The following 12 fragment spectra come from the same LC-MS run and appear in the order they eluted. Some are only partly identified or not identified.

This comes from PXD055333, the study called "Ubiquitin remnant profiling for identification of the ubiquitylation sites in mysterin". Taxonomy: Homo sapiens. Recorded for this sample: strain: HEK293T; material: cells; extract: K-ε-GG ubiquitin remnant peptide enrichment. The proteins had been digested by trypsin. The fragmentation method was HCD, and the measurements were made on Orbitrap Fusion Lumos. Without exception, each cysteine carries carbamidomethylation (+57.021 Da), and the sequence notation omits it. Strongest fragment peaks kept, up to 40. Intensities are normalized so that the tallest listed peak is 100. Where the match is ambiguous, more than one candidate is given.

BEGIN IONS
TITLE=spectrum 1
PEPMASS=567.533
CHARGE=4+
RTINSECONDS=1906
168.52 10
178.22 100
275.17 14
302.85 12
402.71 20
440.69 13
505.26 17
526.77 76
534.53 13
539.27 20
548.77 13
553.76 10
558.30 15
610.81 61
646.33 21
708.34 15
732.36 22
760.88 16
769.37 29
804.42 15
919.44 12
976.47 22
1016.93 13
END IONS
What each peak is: y2 275.17, y4 505.26, y6 804.42, y6²⁺ 402.71, y7 919.44, y8 976.47, b13²⁺ 526.77, b15²⁺ 610.81, b16²⁺ 646.33, b18²⁺ 732.36, b19²⁺ 760.88
Putative peptide: KAEGGGGGGRPGAPAAGDGK[+114.0429]TEQK
Estimated confidence: probable
Mods: a diglycine remnant of ubiquitin on K20; Elemental formula: C91H151N33O35; Backbone bonds with an ion: 8 of 23; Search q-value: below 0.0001; Taxon: Homo sapiens; Order not shown by the fragments: K1-A13, P14-A15, T21-E22, Q23-K24

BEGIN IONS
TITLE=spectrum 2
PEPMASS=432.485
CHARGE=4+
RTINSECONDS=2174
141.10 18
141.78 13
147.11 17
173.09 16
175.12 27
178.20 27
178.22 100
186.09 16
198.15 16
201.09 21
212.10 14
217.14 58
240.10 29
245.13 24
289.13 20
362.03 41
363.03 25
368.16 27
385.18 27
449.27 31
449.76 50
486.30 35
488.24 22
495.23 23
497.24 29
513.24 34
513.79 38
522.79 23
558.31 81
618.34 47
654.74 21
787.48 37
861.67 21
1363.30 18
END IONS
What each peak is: y1 175.12, y5 787.48, y7²⁺ 522.79, y8²⁺ 558.31, b3 385.18, b4 513.24, y6-H2O²⁺ 449.27, y6-NH3²⁺ 449.76, y7-H2O²⁺ 513.79, b2-NH3 240.10, b3-NH3 368.16, b4-H2O 495.23, internal AE-CO 173.09, internal AE 201.09
Putative peptide: QQQQVAEQEK[+114.0429]LKR
Estimated confidence: possible
Lower-ranked matches: QQQQVAEQEKLK[+114.0429]R, possible
Taxon: Homo sapiens

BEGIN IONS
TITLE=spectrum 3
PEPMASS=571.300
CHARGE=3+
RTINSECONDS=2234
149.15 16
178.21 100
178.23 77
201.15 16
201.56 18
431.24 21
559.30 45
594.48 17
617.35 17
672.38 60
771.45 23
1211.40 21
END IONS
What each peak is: y3 431.24, y4 559.30, y5 672.38
Putative peptide: LNQEQNAK[+114.0429]LQQQR
Estimated confidence: probable
Mods: a diglycine remnant of ubiquitin on K8; Elemental formula: C69H118N26O25; Backbone bonds with an ion: 3 of 12; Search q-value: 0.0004; Taxon: Homo sapiens; Order not shown by the fragments: L1-K8, Q11-R13

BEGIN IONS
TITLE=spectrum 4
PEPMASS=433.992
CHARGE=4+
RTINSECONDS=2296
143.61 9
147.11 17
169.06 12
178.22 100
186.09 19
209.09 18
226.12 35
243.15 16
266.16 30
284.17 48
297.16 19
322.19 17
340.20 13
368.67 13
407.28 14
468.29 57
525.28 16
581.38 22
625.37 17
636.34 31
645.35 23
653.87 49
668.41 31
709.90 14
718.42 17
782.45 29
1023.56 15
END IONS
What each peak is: y1 147.11, y2 284.17, y4 468.29, y5 581.38, y6 668.41, y7 782.45, y11²⁺ 653.87, y2-H2O 266.16, y11-NH3²⁺ 645.35, internal ALH 322.19, internal NKP 340.20, internal PK[+114.0429]GQ 525.28
Putative peptide: [+42.0106]-AANKPK[+114.0429]GQNSLALHK
Estimated confidence: probable
Lower-ranked matches: [+42.0106]-AANK[+114.0429]PKGQNSLALHK, unlikely
Mods: acetylation on the N-terminus and a diglycine remnant of ubiquitin on K6; Elemental formula: C74H125N25O23; Backbone bonds with an ion: 7 of 14; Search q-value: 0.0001; Taxon: Homo sapiens; Order not shown by the fragments: A1-K4, P5-Q8, A12-L13

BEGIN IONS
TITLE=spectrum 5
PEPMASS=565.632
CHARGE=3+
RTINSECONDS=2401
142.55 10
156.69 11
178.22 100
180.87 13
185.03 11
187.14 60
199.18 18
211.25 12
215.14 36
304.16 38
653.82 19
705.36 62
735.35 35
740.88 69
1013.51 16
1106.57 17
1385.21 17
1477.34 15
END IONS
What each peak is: y2 304.16, y9 1013.51, y12²⁺ 705.36, y13²⁺ 740.88, b2 215.14, a2 187.14
Putative peptide: TIAPGK[+114.0429]THTAAIDER
Estimated confidence: probable
Mods: a diglycine remnant of ubiquitin on K6; Elemental formula: C71H119N23O25; Backbone bonds with an ion: 4 of 14; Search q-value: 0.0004; Taxon: Homo sapiens; Order not shown by the fragments: T1-I2, P4-K6, T7-D13, E14-R15

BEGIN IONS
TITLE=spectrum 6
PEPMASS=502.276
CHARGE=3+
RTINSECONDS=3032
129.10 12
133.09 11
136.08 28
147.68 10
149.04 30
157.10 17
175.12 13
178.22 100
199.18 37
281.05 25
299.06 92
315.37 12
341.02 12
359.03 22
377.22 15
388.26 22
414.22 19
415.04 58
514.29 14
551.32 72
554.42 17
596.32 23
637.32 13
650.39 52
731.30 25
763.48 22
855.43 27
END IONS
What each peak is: y4 388.26, y5 551.32, y6 650.39, y7 763.48, b8 855.43, y1-H2O 129.10, a2 157.10, Y immonium 136.08
Putative peptide: SPGNK[+114.0429]GSLVYAGIK
Estimated confidence: probable
Mods: a diglycine remnant of ubiquitin on K5; Elemental formula: C66H109N19O21; Backbone bonds with an ion: 4 of 13; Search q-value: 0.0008; Taxon: Homo sapiens; Order not shown by the fragments: S1-S7, A11-K14

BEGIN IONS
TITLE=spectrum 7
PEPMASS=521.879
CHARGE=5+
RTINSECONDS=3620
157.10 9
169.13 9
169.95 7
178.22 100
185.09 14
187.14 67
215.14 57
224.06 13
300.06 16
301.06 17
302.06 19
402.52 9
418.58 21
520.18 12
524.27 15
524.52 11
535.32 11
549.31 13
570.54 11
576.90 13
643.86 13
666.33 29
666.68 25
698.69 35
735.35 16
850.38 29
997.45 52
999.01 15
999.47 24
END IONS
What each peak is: y6 735.35, y7 850.38, y8 997.45, y16²⁺ 999.01, y17³⁺ 698.69, b2 215.14, a2 187.14, internal PS-CO 157.10, internal PS 185.09
Putative peptide: TLIPSPPPRPK[+114.0429]NPVFDDEEKSK
Estimated confidence: probable
Mods: a diglycine remnant of ubiquitin on K11; Elemental formula: C116H185N31O37; Backbone bonds with an ion: 6 of 21; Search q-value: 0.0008; Taxon: Homo sapiens; Order not shown by the fragments: T1-L2, I3-S5, P7-V14, D17-K22

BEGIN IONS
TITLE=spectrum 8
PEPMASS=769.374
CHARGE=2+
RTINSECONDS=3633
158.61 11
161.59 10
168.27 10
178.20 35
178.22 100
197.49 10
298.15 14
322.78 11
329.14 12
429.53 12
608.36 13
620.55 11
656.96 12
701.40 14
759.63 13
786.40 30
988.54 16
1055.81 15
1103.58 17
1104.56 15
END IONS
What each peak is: y5 701.40, y7 988.54, y8 1103.58
Putative peptide: AESFDTWANK[+114.0429]VR
Estimated confidence: probable
Mods: a diglycine remnant of ubiquitin on K10; Elemental formula: C67H100N20O22; Backbone bonds with an ion: 3 of 11; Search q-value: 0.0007; Order not shown by the fragments: A1-F4, T6-W7, A8-R12

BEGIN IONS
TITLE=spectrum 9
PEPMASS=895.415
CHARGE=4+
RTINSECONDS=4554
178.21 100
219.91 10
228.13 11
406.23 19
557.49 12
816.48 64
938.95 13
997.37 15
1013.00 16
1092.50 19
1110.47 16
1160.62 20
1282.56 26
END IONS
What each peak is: y4 406.23, y8 816.48, y11 1160.62, y16²⁺ 938.95, y18²⁺ 1092.50, b2 228.13, b8 997.37, b9 1110.47, b11 1282.56
Putative peptide: INMPHEDCITALCFCNAEK[+114.0429]SEQPTLVTASK
Estimated confidence: probable
Mods: a diglycine remnant of ubiquitin on K19; Elemental formula: C149H240N42O52S4; Backbone bonds with an ion: 9 of 29; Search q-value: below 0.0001; Taxon: Homo sapiens; Order not shown by the fragments: I1-N2, M3-C8, T10-A11, C13-F14, C15-K19, S20-Q22, P23-V26, T27-K30

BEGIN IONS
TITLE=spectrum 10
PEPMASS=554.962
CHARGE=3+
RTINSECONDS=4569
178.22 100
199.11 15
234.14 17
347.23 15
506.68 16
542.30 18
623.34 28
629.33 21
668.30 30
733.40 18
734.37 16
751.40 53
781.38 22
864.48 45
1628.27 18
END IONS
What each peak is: y2 234.14, y3 347.23, y5 623.34, y6 751.40, y7 864.48, y6-NH3 734.37, b5-H2O 668.30, b6-H2O 781.38, internal GEK[+114.0429]I 542.30
Putative peptide: EQGEK[+114.0429]IIQEFLSK
Estimated confidence: probable
Mods: a diglycine remnant of ubiquitin on K5; Elemental formula: C73H119N19O25; Backbone bonds with an ion: 5 of 12; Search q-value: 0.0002; Taxon: Homo sapiens; Order not shown by the fragments: E1-I6, E9-F10, S12-K13

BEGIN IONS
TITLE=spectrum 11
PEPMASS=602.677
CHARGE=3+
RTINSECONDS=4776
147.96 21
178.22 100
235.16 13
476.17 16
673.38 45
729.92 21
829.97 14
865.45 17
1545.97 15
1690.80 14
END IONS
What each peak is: y10²⁺ 673.38, y11²⁺ 729.92, y13²⁺ 829.97
Putative peptide: FSILPK[+114.0429]DKIQDFLK
Estimated confidence: unlikely
Lower-ranked matches: FSILPKDK[+114.0429]IQDFLK, unlikely; FSILPKDKIQDFLK[+114.0429], unlikely

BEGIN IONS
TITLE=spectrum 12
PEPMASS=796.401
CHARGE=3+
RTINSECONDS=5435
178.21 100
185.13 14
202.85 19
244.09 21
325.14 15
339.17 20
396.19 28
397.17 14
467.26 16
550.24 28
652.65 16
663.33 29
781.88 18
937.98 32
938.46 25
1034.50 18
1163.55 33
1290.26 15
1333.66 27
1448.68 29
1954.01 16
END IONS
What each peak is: y4 550.24, y5 663.33, y7 1034.50, y8 1163.55, y10 1333.66, y11 1448.68, y15²⁺ 937.98, b2 244.09, b3-H2O 339.17, b4-H2O 396.19, b4-NH3 397.17, internal AL 185.13
Putative peptide: ENLGVALEIDGLEEK[+114.0429]LSQCR
Estimated confidence: probable
Mods: a diglycine remnant of ubiquitin on K15; Elemental formula: C99H167N29O37S; Backbone bonds with an ion: 8 of 19; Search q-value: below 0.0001; Taxon: Homo sapiens; Order not shown by the fragments: E1-N2, L3-V5, A6-I9, G11-L12, E14-K15, S17-R20